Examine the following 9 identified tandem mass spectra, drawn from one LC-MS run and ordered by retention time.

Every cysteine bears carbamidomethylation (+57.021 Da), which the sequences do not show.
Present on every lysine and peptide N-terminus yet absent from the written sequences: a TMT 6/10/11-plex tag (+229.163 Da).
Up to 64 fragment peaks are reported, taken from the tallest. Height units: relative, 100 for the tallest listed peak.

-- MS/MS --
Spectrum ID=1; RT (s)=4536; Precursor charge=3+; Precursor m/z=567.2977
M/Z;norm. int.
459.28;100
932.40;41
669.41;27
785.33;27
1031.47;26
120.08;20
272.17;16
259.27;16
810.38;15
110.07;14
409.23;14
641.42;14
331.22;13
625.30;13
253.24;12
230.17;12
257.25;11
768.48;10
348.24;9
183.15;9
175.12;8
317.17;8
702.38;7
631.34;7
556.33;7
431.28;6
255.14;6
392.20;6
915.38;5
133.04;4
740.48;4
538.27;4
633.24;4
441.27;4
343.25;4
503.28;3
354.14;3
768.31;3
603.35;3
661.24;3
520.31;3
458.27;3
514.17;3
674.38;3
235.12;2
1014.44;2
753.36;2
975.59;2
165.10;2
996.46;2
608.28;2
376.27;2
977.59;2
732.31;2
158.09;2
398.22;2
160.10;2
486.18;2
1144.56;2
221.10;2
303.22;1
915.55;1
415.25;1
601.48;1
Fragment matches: 110.07 -> imm. H; 120.08 -> imm. F; 133.04 -> imm. C(cam); 158.09 -> y1-NH3; 175.12 -> y1; 230.17 -> tag ion; 235.12 -> int. HP; 255.14 -> y2-NH3; 272.17 -> y2; 303.22 -> a1; 331.22 -> b1; 354.14 -> int. SEH; 392.20 -> y3-NH3; 409.23 -> y3; 431.28 -> a2; 441.27 -> b2-H2O; 459.28 -> b2; 514.17 -> int. CSEH; 538.27 -> y4; 556.33 -> b3; 608.28 -> y5-NH3; 625.30 -> y5; 641.42 -> a4; 669.41 -> b4; 740.48 -> a5; 768.31 -> y6-NH3; 768.48 -> b5; 785.33 -> y6; 915.38 -> y7-NH3; 915.55 -> b6; 932.40 -> y7; 1014.44 -> y8-NH3; 1031.47 -> y8; 1144.56 -> y9
Peptide: TQPIVFCSEHPR (99%)
Probable second peptide in the scan: ICQAWGSQEPHR (3+), giving 503.28 -> b2; 631.34 -> b3; 702.38 -> b4; 753.36 -> y6; 810.38 -> y7; 996.46 -> y8

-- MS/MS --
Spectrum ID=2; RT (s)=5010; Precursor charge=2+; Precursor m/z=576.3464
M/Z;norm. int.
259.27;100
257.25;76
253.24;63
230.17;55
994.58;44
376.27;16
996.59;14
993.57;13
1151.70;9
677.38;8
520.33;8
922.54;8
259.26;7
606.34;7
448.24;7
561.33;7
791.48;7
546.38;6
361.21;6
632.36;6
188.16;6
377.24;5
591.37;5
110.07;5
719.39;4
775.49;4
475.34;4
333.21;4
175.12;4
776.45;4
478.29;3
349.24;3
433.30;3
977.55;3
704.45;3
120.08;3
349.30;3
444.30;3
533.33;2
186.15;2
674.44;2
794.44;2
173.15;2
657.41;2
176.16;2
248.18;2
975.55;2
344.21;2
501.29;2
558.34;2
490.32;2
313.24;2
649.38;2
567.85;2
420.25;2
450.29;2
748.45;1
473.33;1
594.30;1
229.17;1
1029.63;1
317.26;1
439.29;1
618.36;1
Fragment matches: 230.17 -> tag ion; 333.21 -> a1; 344.21 -> y5-NH3^2+; 361.21 -> b1; 376.27 -> y1; 420.25 -> a2; 433.30 -> y2; 448.24 -> b2; 520.33 -> y3; 533.33 -> a3; 561.33 -> b3; 591.37 -> y4; 632.36 -> b4; 704.45 -> y5; 719.39 -> b5; 791.48 -> y6
Peptide: MSLASGK (90%)

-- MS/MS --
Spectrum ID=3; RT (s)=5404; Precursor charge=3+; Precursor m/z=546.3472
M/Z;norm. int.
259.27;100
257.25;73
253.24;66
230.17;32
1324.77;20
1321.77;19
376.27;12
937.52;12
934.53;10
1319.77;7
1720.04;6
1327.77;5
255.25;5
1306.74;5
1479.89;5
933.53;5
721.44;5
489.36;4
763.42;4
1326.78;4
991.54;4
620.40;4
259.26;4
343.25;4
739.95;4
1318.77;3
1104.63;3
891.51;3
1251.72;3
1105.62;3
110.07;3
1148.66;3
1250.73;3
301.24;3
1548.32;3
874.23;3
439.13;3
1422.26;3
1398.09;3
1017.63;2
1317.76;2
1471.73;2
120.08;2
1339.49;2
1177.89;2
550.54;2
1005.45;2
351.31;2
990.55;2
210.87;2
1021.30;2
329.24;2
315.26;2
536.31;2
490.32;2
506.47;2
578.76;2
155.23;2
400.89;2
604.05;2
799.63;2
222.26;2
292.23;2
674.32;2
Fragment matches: 230.17 -> tag ion; 315.26 -> a1; 343.25 -> b1; 376.27 -> y1; 489.36 -> y2; 620.40 -> y3; 721.44 -> y4; 937.52 -> y6; 1017.63 -> b5; 1148.66 -> b6
Peptide: LKSETMIK (90%)

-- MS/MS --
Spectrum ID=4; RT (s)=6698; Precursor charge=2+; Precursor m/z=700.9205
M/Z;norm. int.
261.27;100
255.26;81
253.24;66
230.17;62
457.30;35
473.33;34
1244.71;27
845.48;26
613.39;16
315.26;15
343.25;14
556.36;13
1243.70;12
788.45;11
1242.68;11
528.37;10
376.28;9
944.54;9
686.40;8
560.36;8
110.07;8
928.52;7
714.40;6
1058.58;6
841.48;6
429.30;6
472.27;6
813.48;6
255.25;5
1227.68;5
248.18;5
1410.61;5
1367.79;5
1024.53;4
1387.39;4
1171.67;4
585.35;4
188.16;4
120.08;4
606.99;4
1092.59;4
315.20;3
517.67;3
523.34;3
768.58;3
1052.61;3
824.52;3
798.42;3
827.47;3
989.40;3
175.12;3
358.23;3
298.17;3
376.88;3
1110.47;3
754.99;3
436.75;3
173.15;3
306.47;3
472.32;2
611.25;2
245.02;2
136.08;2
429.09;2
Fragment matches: 230.17 -> tag ion; 315.26 -> a1; 343.25 -> b1; 376.28 -> y1; 429.30 -> a2; 457.30 -> b2; 473.33 -> y2; 528.37 -> a3; 556.36 -> b3; 560.36 -> y3; 613.39 -> b4; 788.45 -> y5; 813.48 -> a6; 827.47 -> y6-H2O; 841.48 -> b6; 845.48 -> y6; 928.52 -> b7; 944.54 -> y7; 1058.58 -> y8
Peptide: LNVGPMSPK (99%)

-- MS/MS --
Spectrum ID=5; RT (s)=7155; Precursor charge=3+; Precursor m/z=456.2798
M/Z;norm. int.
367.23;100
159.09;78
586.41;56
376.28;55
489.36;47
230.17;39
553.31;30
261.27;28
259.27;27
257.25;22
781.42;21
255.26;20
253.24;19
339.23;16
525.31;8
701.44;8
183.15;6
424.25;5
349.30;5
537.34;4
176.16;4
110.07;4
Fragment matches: 110.07 -> imm. H; 159.09 -> imm. W; 230.17 -> tag ion; 339.23 -> a1; 367.23 -> b1; 376.28 -> y1; 489.36 -> y2; 525.31 -> a2; 553.31 -> b2; 586.41 -> y3; 701.44 -> y4; 781.42 -> b4
Peptide: HWLDPLK (99%)

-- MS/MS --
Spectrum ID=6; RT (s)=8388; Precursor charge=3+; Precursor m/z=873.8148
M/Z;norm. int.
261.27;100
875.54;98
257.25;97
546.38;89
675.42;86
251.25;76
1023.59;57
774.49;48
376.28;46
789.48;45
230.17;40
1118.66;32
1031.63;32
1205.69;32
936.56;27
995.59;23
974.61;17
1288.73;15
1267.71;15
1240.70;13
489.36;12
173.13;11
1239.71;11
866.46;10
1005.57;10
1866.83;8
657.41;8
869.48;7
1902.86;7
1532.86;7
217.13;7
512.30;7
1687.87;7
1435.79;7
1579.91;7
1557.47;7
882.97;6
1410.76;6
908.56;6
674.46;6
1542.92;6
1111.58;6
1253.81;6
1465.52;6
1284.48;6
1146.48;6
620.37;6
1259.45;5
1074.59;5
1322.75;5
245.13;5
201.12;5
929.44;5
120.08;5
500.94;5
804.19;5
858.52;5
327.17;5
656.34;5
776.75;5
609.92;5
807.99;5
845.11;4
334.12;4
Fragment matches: 120.08 -> imm. F; 173.13 -> int. VT-CO; 201.12 -> int. VT; 217.13 -> int. PF-CO; 230.17 -> tag ion; 245.13 -> int. PF; 376.28 -> y1; 489.36 -> y2; 512.30 -> b5^2+; 546.38 -> y3; 657.41 -> y4-H2O; 674.46 -> b2; 675.42 -> y4; 774.49 -> y5; 789.48 -> b3; 858.52 -> y6-NH3; 875.54 -> y6; 908.56 -> a4; 936.56 -> b4; 974.61 -> y7; 995.59 -> a5; 1005.57 -> b5-H2O; 1023.59 -> b5; 1031.63 -> y8; 1118.66 -> y9; 1205.69 -> y10; 1239.71 -> a7; 1240.70 -> a7 isotope; 1267.71 -> b7; 1288.73 -> y11-CH4SO
Peptide: SKDFSPFM[+15.9949]SSGVTVEGIK (99%)

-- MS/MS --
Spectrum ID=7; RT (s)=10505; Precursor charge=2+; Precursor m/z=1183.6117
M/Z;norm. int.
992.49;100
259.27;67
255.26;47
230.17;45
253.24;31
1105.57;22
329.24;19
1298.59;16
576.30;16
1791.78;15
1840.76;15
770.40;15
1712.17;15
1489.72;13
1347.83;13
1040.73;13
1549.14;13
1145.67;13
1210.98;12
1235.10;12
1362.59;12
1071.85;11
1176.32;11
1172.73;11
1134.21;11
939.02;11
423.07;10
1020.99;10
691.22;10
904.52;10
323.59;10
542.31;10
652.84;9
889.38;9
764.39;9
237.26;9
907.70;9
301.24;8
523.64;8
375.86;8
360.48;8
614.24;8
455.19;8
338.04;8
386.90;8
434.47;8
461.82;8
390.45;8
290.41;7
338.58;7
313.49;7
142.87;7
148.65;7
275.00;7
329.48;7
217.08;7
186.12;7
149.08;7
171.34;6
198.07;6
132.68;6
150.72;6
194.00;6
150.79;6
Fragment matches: 230.17 -> tag ion; 301.24 -> a1; 329.24 -> b1; 576.30 -> b3; 764.39 -> b5; 770.40 -> y4; 992.49 -> b7; 1105.57 -> b8
Peptide: VCSSTLDIYTNICSFK (90%)

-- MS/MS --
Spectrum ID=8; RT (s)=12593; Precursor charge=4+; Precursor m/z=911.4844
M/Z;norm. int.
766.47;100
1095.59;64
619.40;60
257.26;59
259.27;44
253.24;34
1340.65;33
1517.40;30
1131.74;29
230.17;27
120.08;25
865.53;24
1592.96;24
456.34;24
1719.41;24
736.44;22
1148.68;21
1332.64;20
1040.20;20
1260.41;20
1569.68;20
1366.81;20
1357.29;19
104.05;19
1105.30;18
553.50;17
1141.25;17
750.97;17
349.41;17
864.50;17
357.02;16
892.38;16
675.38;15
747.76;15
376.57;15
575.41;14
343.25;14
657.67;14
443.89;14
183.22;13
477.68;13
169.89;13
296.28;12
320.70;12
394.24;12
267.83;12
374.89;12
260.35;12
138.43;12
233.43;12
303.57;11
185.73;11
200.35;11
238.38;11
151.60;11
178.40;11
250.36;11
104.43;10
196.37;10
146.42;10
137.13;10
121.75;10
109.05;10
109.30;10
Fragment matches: 104.05 -> imm. M; 120.08 -> imm. F; 230.17 -> tag ion; 343.25 -> b1; 456.34 -> b2; 619.40 -> b3; 736.44 -> y6; 766.47 -> b4; 864.50 -> y7; 865.53 -> b5; 1095.59 -> b7
Peptide: LIYFVDDMNMPEVDKYFTVQPHTLIR (90%)

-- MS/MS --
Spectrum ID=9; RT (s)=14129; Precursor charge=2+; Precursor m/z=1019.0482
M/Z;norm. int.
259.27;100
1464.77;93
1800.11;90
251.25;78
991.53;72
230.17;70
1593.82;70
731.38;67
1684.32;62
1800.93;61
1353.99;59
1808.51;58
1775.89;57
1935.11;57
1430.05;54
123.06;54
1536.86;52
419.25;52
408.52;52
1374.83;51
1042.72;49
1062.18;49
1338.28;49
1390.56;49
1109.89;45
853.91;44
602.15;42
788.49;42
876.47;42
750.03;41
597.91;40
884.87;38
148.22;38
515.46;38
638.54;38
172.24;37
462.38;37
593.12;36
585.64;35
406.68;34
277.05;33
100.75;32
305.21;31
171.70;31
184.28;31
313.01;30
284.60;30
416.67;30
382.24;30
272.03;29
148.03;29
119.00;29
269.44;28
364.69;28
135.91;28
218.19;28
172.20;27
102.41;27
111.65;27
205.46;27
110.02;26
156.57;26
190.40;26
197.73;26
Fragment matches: 230.17 -> tag ion; 419.25 -> y3; 731.38 -> b5; 991.53 -> b7; 1464.77 -> y13; 1593.82 -> y14
Peptide: VDEASLFLLQASDMLR (90%)

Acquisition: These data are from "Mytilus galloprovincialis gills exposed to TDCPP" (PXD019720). The sample derives from Mytilus galloprovincialis. The sample: run type: fraction series; material: gills; mixed conditions: control, solvent control (acetone) and TDCPP 10 µg/L at 7 and 28 days; extract: high pH reversed-phase peptide fraction; fraction: fraction 7. Digestion was done with trypsin. MS used: LTQ Orbitrap Elite.